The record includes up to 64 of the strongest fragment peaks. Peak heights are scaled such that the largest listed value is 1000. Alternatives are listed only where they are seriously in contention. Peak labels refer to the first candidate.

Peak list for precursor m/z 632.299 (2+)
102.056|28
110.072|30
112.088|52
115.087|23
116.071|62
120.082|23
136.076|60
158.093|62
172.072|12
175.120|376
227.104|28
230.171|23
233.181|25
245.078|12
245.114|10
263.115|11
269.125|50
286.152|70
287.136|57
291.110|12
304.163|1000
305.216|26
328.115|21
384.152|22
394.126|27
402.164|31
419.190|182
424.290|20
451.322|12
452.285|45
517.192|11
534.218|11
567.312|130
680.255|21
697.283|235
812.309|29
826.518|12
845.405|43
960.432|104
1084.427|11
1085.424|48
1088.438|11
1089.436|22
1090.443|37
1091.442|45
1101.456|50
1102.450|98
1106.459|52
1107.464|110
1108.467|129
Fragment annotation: [(175.120, "y1"), (304.163, "y2"), (419.190, "y3"), (534.218, "y4"), (697.283, "y5"), (812.309, "y6"), (452.285, "b1"), (567.312, "b2"), (845.405, "b4"), (960.432, "b5"), (158.093, "y1-17"), (286.152, "y2-18"), (287.136, "y2-17"), (402.164, "y3-17"), (517.192, "y4-17"), (680.255, "y5-17"), (424.290, "a1"), (245.078, "internal-DE"), (394.126, "internal-DYD"), (102.056, "immonium E"), (112.088, "immonium R-17"), (120.082, "immonium F"), (136.076, "immonium Y"), (305.216, "whole tag")]
Proposed sequence: [+304.2071]-FDYDDER
Confidence: near certain
Modified residues: a TMTpro tag on the N-terminus | Chemical formula: C49[13C]7H79N11[15N]2O20 | Calculated mass: 1262.5740 Da | Matched intensity: 73% | Bonds covered: 6 of 6 | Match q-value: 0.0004 | Taxon: Mus musculus

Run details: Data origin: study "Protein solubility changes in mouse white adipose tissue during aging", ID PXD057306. The sample originates from Mus musculus. The study examines how protein solubility (the insoluble proteome) changes in mouse white adipose tissue with aging. Soluble and insoluble tissue fractions were labeled with 18-plex TMT, pooled into one mix, and analyzed as a series of basic pH reverse phase fractions. Experimental condition: run type: fraction series; material: white adipose tissue; fraction: basic pH reverse phase fraction 12. Proteins were cut into peptides with trypsin. Fragmentation by HCD; spectra measured on Q Exactive HF.